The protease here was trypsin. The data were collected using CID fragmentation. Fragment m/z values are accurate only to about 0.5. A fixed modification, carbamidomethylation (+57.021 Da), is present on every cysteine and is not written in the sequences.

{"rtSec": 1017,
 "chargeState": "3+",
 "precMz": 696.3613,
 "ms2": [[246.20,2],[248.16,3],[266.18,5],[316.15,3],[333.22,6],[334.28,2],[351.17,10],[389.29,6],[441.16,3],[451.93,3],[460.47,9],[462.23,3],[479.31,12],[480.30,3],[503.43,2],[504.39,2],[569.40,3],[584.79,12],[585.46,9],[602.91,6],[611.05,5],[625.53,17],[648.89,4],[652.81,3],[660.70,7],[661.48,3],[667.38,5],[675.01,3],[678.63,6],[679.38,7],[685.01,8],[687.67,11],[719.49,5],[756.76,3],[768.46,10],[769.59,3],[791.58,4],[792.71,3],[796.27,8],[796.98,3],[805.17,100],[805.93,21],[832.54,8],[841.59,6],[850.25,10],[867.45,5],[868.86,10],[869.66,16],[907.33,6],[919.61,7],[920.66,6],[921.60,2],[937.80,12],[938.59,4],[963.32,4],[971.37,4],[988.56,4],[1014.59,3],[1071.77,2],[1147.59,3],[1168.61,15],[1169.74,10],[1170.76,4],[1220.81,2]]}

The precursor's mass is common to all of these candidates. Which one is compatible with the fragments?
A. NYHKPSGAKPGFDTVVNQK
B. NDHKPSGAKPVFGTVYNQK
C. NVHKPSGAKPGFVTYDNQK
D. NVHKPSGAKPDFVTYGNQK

(C)

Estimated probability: 0.99
Ion assignments: 805.17 -> y15^2+, 625.53 -> y17^3+, 1168.61 -> y10, 479.31 -> b4, 937.80 -> y17^2+, 584.79 -> y10^2+, 850.25 -> b16^2+, 868.86 -> y16^2+, 1169.74 -> y10 isotope, 351.17 -> b3, 768.46 -> y6, 460.47 -> b9^2+, 919.61 -> b9, 333.22 -> b3-H2O, 389.29 -> y3, 867.45 -> y7, 611.05 -> b12^2+, 667.38 -> y5, 648.89 -> y11^2+, 791.58 -> b8, 769.59 -> y6 isotope, 480.30 -> b4 isotope, 1014.59 -> y8, 1220.81 -> b12